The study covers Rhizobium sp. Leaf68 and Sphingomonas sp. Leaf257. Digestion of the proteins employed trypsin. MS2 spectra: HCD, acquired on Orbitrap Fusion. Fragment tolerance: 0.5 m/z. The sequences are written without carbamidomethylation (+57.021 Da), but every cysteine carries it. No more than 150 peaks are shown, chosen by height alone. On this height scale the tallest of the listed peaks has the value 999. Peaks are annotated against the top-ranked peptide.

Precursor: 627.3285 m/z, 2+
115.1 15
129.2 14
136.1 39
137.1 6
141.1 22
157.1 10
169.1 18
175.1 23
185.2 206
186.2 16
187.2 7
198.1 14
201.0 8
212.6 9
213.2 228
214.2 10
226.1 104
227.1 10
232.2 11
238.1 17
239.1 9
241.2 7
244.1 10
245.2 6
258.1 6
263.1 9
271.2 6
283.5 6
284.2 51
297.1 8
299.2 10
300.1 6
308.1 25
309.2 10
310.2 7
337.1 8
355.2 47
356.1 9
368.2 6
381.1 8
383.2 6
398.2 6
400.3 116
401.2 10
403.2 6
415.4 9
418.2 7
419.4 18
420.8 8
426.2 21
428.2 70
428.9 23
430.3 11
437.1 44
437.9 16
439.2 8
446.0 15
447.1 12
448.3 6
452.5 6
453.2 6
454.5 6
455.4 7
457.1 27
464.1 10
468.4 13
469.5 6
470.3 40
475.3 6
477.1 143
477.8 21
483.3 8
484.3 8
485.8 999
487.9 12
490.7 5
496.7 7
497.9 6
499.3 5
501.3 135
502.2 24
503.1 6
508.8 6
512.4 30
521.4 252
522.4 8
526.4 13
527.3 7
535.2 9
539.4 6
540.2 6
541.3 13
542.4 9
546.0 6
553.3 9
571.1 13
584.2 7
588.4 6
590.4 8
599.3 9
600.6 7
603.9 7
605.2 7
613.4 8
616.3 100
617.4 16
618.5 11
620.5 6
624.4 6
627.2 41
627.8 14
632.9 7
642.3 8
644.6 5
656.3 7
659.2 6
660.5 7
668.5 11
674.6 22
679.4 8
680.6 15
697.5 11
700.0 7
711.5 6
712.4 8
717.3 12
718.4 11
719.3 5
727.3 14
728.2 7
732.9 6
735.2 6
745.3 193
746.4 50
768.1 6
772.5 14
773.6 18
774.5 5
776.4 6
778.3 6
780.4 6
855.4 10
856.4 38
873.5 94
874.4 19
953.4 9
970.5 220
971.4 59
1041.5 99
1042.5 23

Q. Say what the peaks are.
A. y1 +R = 175.1 | y4 +PAG = 400.3 | y5 +T = 501.3 | y6 +D = 616.3 | y7 +E = 745.3 | y8 +Q = 873.5 | y9 +P = 970.5 | y9²⁺ = 485.8 | y10 +A = 1041.5 | y10²⁺ = 521.4 | b2 +VI = 213.2 | b3 +A = 284.2 | y8-NH3 = 856.4 | y8-H2O²⁺ = 428.2 | y10-H2O²⁺ = 512.4 | a2 = 185.2 | y4+i = 401.2 | y5+i = 502.2 | y6+i = 617.4 | y7+i = 746.4 | y8+i = 874.4 | y9+i = 971.4 | y10+i = 1042.5

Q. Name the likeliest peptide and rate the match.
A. VIAPQEDTPAGR - very strong

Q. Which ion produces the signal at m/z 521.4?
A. Assignment for m/z 521.4: y10²⁺, i.e. the last 10 residues (APQEDTPAGR), charge 2+.

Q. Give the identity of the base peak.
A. The signal at m/z 485.8 is annotated y9²⁺: the last 9 residues (PQEDTPAGR), charge 2+.